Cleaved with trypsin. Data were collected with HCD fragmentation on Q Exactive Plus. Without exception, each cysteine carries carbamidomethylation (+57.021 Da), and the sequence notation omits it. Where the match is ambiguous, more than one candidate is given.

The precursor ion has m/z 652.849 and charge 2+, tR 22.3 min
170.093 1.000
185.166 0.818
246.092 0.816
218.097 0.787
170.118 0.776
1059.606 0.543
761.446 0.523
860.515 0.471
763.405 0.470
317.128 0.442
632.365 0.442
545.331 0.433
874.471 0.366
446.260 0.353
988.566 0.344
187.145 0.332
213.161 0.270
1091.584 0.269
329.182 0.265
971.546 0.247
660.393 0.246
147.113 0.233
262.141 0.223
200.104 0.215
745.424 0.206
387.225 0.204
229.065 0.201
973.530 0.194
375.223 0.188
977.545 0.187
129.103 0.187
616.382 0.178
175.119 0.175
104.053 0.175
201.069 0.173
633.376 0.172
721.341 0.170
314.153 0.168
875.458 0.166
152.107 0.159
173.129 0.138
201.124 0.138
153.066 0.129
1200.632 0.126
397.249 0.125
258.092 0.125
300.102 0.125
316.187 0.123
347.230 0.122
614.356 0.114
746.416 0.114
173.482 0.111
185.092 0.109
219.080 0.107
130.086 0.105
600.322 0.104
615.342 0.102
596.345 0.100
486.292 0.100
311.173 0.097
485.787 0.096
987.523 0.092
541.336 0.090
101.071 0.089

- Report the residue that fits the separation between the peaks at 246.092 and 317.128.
  It works out to 71.036, which fits alanine (A) (residue mass 71.037).

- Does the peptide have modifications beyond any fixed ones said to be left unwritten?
  Yes. Reportable: hydroxyisobutyrylation on K7.

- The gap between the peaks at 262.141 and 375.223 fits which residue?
  For a gap of 113.082, the match is leucine or isoleucine (L/I), with residue mass 113.084.

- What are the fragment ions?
  101.071 is imm. Q, 104.053 is imm. M, 129.103 is y1-H2O, 130.086 is y1-NH3, 147.113 is y1, 218.097 is a2, 229.065 is b2-NH3, 246.092 is b2, 262.141 is y2, 300.102 is b3-NH3, 311.173 is internal-QVT-H2O, 317.128 is b3, 329.182 is internal-QVT, 375.223 is y3, 387.225 is internal-TK(hib)A, 446.260 is y4, 485.787 is y8-H2O^2, 486.292 is internal-VTK(hib)A, 660.393 is y5, 761.446 is y6, 860.515 is y7, 971.546 is y8-NH3, 988.566 is y8, 1059.606 is y9

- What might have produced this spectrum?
  NMAQVTK(hib)ALDK, probability 90%

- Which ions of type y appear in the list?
  y1, y2, y3, y4, y5, y6, y7, y8 and y9.

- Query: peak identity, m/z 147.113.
  At m/z 147.113 the ion is y1, which denotes the last residue (K), charge 1+.

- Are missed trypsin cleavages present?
  No missed sites.